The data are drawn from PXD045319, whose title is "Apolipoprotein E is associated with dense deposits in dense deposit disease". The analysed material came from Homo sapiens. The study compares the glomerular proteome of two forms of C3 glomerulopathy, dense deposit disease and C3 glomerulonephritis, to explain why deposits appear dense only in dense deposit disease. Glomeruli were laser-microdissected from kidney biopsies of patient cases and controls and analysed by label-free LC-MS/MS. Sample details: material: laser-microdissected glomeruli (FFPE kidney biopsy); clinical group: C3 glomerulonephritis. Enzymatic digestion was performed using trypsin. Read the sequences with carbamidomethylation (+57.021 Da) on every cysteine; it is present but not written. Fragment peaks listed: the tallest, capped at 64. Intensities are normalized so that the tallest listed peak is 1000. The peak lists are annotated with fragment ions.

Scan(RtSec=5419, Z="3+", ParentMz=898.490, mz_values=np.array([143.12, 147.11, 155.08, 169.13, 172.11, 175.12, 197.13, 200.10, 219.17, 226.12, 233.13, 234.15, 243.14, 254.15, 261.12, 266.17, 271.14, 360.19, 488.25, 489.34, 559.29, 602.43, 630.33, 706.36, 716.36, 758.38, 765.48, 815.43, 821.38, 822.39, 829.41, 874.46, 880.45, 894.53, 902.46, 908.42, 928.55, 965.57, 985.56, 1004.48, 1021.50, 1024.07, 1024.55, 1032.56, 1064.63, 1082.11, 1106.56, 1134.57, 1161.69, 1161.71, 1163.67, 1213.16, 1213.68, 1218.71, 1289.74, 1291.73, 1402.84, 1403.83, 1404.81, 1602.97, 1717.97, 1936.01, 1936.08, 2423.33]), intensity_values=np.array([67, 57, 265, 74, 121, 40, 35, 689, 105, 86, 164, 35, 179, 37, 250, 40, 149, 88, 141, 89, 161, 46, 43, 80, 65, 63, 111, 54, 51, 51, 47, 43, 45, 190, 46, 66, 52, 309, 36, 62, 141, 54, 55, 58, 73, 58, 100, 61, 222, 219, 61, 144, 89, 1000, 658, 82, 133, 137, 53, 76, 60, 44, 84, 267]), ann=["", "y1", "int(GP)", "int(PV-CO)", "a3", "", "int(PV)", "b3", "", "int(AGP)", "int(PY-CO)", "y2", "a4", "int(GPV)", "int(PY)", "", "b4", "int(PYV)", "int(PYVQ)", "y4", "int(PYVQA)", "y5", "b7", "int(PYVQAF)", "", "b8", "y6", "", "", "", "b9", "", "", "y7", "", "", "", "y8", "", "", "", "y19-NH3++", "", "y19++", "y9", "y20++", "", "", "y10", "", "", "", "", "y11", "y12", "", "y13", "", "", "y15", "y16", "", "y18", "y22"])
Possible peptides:
  AGAAPYVQAFDSLLAGPVAEYLK[Methyl]ISK: high
Modifications: methylation on K23
Calculated mass: 2692.4476 Da
Cleavages seen: 20 of 25
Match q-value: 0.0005
Source protein: Adenylyl cyclase-associated protein 1 (CAP1, Q01518)
Neutral mass: 2692.448 Da